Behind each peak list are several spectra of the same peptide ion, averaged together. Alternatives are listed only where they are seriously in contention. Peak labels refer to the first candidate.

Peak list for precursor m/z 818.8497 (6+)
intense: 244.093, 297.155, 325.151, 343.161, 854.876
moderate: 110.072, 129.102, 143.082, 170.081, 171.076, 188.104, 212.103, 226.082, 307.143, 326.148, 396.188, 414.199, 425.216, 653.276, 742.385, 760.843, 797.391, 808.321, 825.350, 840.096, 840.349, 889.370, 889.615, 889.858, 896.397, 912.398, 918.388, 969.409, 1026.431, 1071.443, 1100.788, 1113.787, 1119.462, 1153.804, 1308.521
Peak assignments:
  325.151 b3-H2O
  244.093 b2
  343.161 b3
  854.876 y14 2+
  129.102 y1-H2O
  326.148 int. PNN
  226.082 b2-H2O
  414.199 b4
  1119.462 y31 3+
  307.143 y2
  110.072 imm. H
  1071.443 y29 3+
  653.276 y5
  425.216 int. PNNV
  396.188 b4-H2O
  1308.521 y23 2+
  912.398 y15 2+
  969.409 y16 2+
  1026.431 y17 2+
  212.103 int. PN
  760.843 y12 2+
Hits:
1) ENVAPNNVDNNGVNTGSGGTMLHSDGSSMNNDGMTKDEEHKNTMC[+57.0215]K, probability 0.90
PTMs: carbamidomethylation on C45
Chemical formula: C191H307N63O79S5
Protein: Uncharacterized protein YbgS (ybgS, P0AAV6)
Location: 51-96
Taxon: Escherichia coli
Stretches of unproven order: E1-N2, P5-T15, G16-S17, G18-H23, S24-M29, G33-M34, T35-K41, N42-M44, C45-K46

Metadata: Origin (species): Escherichia coli. Fragmented by HCD.